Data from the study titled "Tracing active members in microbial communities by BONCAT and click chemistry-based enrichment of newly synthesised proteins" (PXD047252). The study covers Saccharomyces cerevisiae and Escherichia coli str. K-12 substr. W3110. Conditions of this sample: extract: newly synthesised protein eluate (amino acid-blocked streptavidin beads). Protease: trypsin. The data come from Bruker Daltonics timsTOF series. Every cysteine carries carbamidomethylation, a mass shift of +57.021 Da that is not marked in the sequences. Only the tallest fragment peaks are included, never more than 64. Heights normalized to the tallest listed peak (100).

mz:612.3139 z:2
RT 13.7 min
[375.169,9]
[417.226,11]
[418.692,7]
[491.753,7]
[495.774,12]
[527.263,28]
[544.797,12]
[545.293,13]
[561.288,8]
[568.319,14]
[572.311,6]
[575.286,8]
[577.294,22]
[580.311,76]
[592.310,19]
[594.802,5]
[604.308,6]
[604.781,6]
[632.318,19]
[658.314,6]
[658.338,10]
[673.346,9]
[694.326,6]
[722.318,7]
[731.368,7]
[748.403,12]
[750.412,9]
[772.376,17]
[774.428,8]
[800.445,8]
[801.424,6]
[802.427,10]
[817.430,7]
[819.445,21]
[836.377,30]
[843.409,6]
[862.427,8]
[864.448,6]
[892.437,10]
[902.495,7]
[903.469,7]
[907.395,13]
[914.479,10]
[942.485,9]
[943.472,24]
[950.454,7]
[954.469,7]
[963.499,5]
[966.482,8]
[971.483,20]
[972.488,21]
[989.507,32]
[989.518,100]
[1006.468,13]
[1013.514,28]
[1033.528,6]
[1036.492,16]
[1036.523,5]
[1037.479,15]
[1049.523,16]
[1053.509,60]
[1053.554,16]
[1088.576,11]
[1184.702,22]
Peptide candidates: {"AVSM[+15.9949]ARPYNAK": 0.99}
Modifications: oxidation on M4 | Elemental formula: C52H86N16O16S | Mass error: +0.3 ppm | Share of listed intensity explained: 49% | Observed mass: 1222.613 Da | Order not shown by the fragments: A1-V2, P7-Y8, A10-K11
Explained peaks:
[375.169,9] <int. PYN>
[417.226,11] <int. RPY>
[418.692,7] <?>
[491.753,7] <?>
[495.774,12] <?>
[527.263,28] <y9(2+)>
[544.797,12] <?>
[545.293,13] <?>
[561.288,8] <?>
[568.319,14] <b6-CH4SO>
[572.311,6] <?>
[575.286,8] <y5-NH3>
[577.294,22] <?>
[580.311,76] <precursor-CH4SO(2+)>
[592.310,19] <y5>
[594.802,5] <?>
[604.308,6] <?>
[604.781,6] <?>
[632.318,19] <b6>
[658.314,6] <?>
[658.338,10] <?>
[673.346,9] <?>
[694.326,6] <?>
[722.318,7] <?>
[731.368,7] <?>
[748.403,12] <y6>
[750.412,9] <?>
[772.376,17] <?>
[774.428,8] <?>
[800.445,8] <?>
[801.424,6] <?>
[802.427,10] <y7-NH3>
[817.430,7] <?>
[819.445,21] <y7>
[836.377,30] <?>
[843.409,6] <?>
[862.427,8] <?>
[864.448,6] <?>
[892.437,10] <b8>
[902.495,7] <?>
[903.469,7] <?>
[907.395,13] <?>
[914.479,10] <?>
[942.485,9] <b9-CH4SO>
[943.472,24] <?>
[950.454,7] <?>
[954.469,7] <?>
[963.499,5] <?>
[966.482,8] <y8>
[971.483,20] <?>
[972.488,21] <?>
[989.507,32] <?>
[989.518,100] <y9-CH4SO>
[1006.468,13] <b9>
[1013.514,28] <b10-CH4SO>
[1033.528,6] <?>
[1036.492,16] <y9-NH3>
[1036.523,5] <?>
[1037.479,15] <?>
[1049.523,16] <?>
[1053.509,60] <y9>
[1053.554,16] <?>
[1088.576,11] <?>
[1184.702,22] <?>